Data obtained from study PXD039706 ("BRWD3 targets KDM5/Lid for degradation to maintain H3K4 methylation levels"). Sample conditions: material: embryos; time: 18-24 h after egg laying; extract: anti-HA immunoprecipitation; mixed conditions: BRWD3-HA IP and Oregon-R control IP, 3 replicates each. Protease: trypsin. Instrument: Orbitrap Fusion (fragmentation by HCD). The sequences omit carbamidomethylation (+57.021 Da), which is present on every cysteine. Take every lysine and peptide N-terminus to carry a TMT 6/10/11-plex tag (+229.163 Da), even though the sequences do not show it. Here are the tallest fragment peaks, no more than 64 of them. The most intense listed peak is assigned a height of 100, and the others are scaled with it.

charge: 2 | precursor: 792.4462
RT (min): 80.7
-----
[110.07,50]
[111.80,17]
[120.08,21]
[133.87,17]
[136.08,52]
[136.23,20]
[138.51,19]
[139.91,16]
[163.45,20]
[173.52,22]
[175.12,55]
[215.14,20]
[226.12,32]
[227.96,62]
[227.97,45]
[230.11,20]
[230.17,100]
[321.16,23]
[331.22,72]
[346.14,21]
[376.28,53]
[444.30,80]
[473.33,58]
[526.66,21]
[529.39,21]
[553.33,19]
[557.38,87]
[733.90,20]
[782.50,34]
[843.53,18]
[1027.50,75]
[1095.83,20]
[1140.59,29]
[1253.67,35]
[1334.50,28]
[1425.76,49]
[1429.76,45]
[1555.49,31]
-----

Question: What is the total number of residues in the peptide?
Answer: The peptide is 11 residues long.

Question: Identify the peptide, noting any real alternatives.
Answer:
1. TLLPQYLGMYR (confidence 0.99)

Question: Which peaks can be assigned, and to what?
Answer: 136.08: Imm-Y, 175.12: y1, 230.17: whole tag, 321.16: y2-NH3, 331.22: b1, 444.30: b2, 529.39: a3, 557.38: b3, 782.50: b5, 1027.50: y8, 1140.59: y9, 1253.67: y10

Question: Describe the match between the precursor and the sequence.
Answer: The theoretical m/z is 792.4445, which gives an error of +2.2 ppm.

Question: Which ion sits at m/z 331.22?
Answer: Peak m/z 331.22 -> b1: the first residue (T), charge 1+.